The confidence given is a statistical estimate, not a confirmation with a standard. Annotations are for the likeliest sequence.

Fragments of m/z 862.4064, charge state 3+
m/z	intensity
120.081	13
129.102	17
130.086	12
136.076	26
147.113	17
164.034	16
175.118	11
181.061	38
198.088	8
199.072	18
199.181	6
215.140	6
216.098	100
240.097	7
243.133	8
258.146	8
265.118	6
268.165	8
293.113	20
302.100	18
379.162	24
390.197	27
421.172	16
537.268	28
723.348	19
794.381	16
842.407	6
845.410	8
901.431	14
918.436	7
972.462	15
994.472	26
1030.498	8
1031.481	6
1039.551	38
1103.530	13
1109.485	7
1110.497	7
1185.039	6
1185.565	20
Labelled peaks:
216.098: b2
537.268: y4
390.197: y3
994.472: y8
136.076: immonium Y
379.162: b3
293.113: internal YE
723.348: y5
199.072: b2-NH3
129.102: y1-H2O
147.113: y1
794.381: y6
421.172: internal QYE
120.081: immonium F
1103.530: y18++
130.086: y1-NH3
258.146: y2-H2O
1030.498: y17-NH3++
198.088: b2-H2O
918.436: y15++
1110.497: y9 13C
1109.485: y9
265.118: internal YE-CO
Sequence: SQYEQLAEQNRKDAEAWFNEK at M+1, fairly high, 90%
PTMs: none | Molecular formula: C112H166N32O39 | Cleavages seen: 10 of 20 | Source protein: Keratin, type I cytoskeletal 10 (KRT10, P13645) | Taxon: Homo sapiens | Measured neutral mass: 2584.197 Da (M+1 peak) | Residues the ladder does not order: S1-Q2, E4-L6, A7-K12, A14-E15, N19-E20

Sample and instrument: Species: Homo sapiens. The digesting enzyme was trypsin. Frag. method: HCD.